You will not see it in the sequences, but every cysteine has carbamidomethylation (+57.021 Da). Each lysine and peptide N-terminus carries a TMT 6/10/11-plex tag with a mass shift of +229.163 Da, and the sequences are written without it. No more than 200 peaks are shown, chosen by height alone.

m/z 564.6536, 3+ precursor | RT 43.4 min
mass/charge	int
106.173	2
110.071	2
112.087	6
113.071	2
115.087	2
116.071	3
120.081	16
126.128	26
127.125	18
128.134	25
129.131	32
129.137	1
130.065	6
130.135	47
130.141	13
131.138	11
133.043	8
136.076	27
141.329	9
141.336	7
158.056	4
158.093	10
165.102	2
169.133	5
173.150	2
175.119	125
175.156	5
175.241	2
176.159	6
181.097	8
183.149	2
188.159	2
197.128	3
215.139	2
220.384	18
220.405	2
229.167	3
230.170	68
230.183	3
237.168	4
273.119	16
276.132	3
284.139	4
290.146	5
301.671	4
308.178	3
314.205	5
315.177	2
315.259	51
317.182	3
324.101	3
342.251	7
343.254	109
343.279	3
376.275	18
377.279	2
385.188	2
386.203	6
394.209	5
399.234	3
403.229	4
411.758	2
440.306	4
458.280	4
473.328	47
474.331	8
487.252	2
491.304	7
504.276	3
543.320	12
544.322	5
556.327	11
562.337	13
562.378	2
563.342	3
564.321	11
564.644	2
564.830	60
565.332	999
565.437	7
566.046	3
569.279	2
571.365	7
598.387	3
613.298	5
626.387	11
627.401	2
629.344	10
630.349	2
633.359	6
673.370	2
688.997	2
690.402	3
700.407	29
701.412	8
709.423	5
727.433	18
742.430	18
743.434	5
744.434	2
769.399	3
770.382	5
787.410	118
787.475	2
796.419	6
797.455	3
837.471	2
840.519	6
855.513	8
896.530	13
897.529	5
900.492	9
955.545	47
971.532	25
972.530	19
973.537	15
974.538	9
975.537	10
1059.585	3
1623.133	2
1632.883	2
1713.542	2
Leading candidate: LDLEPVYCPK, 99%
Modifications: only the fixed ones; Formula: C72[13C]8H128N14[15N]2O21S; Mass error: +1.2 ppm; Protein: General secretion pathway protein GspE (DQK91_01705, A0A6P1ZLK9); Position in protein: 117-126; Precursor neutral mass: 1690.939 Da
Identified fragments:
y1: 376.28
y2: 473.33
y2²⁺: 237.17
y3: 633.36
y3²⁺: 317.18
y4: 796.42
b1: 343.25
b2: 458.28
b3: 571.37
b4: 700.41
b5: 797.46
b6: 896.53
b7: 1059.59
a1: 315.26
Imm-C(cam): 133.04
Imm-Y: 136.08
cleaved tag: 230.17
tag reporter: 126.13
tag reporter: 127.13
tag reporter: 128.13
tag reporter: 129.13
tag reporter: 129.14
tag reporter: 130.14
tag reporter: 130.14
tag reporter: 131.14
y1 iso1: 377.28
y2 iso1: 474.33
b4 iso1: 701.41
b6 iso1: 897.53
Further peaks fit a co-eluting peptide: LPWTLDR (2+), giving y1 175.12, y2 290.15, y3 403.23, b2 440.31, y4 504.28, b3 626.39, b4 727.43, y6 787.41, b5 840.52, b6 955.55

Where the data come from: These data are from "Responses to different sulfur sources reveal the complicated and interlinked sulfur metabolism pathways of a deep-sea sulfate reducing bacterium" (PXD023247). The sample comes from Oceanidesulfovibrio marinus. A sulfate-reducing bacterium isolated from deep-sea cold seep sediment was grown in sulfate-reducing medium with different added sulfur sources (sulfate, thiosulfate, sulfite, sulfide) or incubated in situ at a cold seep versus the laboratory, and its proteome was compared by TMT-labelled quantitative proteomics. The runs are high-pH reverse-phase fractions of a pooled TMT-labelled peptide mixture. The sample: run type: fraction series; strain: CS1; material: cells. The enzyme used for digestion was trypsin. MS/MS on Q Exactive Plus, fragmentation by HCD.